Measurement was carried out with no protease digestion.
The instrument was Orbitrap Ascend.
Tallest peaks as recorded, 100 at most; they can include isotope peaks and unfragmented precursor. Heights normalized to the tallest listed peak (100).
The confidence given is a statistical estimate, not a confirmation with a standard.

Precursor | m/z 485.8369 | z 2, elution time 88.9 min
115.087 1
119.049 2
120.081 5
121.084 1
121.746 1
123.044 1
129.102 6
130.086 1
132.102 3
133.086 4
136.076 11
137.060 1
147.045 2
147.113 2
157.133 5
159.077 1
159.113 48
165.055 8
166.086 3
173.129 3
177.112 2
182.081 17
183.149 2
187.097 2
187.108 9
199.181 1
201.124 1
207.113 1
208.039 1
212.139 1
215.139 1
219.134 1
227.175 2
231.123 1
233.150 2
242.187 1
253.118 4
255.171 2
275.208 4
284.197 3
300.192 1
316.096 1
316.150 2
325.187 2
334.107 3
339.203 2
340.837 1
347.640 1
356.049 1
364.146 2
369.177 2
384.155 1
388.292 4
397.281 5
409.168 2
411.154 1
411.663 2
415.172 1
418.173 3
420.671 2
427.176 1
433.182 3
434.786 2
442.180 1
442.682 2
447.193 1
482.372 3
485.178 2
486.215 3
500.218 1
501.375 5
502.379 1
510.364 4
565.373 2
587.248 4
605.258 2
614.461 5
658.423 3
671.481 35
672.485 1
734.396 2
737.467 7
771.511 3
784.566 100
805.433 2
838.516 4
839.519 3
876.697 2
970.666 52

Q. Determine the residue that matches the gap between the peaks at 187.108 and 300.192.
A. The peaks are 113.084 apart, matching leucine or isoleucine (L/I) with residue mass 113.084.

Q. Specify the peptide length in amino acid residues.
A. The peptide is 9 residues long.

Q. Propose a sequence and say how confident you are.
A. SVLGLLLKK
Est. probability: 0.99

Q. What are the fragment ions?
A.
129.102: y1-18
130.086: y1-17
147.113: y1
159.113: a2
187.108: b2
199.181: int LL-28
227.175: int LL
242.187: int LK
275.208: y2
284.197: int LGL
300.192: b3
339.203: b4-18
388.292: y3
397.281: int LGLL
501.375: y4
502.379: y4 iso1
565.373: b6-18
614.461: y5
671.481: y6
672.485: y6 iso1
784.566: y7
970.666: precursor